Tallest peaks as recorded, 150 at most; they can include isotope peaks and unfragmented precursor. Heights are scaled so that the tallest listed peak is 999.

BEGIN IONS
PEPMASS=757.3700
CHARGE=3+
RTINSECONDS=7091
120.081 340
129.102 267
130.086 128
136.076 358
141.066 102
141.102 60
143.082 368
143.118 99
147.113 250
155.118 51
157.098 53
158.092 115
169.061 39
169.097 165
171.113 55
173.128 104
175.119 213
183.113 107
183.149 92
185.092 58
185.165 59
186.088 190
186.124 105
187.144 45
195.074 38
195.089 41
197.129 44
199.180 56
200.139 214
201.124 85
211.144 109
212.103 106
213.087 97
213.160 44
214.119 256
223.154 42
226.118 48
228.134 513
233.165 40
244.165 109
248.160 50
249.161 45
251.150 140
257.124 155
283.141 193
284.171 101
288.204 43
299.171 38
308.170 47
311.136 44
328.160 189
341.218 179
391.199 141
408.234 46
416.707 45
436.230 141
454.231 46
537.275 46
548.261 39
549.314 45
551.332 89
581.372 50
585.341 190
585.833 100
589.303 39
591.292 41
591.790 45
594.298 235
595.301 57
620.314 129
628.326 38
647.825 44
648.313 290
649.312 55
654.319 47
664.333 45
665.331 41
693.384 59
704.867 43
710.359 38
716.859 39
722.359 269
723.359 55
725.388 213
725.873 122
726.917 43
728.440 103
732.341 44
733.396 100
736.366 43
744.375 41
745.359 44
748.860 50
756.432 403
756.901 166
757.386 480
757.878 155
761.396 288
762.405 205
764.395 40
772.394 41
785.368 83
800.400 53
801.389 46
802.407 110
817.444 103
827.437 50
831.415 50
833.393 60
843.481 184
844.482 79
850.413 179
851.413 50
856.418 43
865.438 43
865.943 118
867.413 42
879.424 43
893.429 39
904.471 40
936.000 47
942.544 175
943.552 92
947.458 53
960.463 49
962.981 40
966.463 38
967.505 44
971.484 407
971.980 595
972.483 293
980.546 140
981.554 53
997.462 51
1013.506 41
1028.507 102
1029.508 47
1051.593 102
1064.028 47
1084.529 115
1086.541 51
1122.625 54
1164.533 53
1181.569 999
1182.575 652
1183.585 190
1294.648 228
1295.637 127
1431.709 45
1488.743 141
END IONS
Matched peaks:
175.12 → y1
436.23 → y3
594.30 → y5
722.36 → y6
850.41 → y7
1084.53 → y9
1181.57 → y10
591.29 → y10^2
1294.65 → y11
647.83 → y11^2
1431.71 → y12
1488.74 → y13
865.44 → y15^2
971.48 → y17^2
1028.51 → y18^2
1064.03 → y19^2
143.08 → b2
214.12 → b3
328.16 → b4
710.36 → b14^2
158.09 → y1-NH3
833.39 → y7-NH3
416.71 → y7-H2O^2
1164.53 → y10-NH3
736.37 → y13-NH3^2
800.40 → y14-NH3^2
962.98 → y17-NH3^2
311.14 → b4-NH3
186.12 → a3
257.12 → internal AAN
283.14 → internal ANP
299.17 → internal LQG
308.17 → internal GHL
454.23 → internal PDLQ
648.31 → internal PDLQGH
120.08 → imm F
591.79 → y10^2+i
595.30 → y5+i
649.31 → internal PDLQGH+i
723.36 → y6+i
851.41 → y7+i
865.94 → y15^2+i
971.98 → y17^2+i
972.48 → y17^2+2i
1182.58 → y10+i
1183.59 → y10+2i
Call: AAANPDLQGHLPSFQQSAFNR isolated at M+1
Match confidence: leaning, 80%
Could also be: AAANPDLQ[Deamidated]GHLPSFQQSAFNR, doubtful, 5%
Precursor neutral mass: 2269.088 Da (M+1 peak)

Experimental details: The sample was sourced from Homo sapiens. Experimental condition: run type: fraction series; strain: HEK293; material: cells; dose: 250 µg peptide; fraction: 06. Enzymatic digestion was performed using trypsin. Fragmentation by HCD.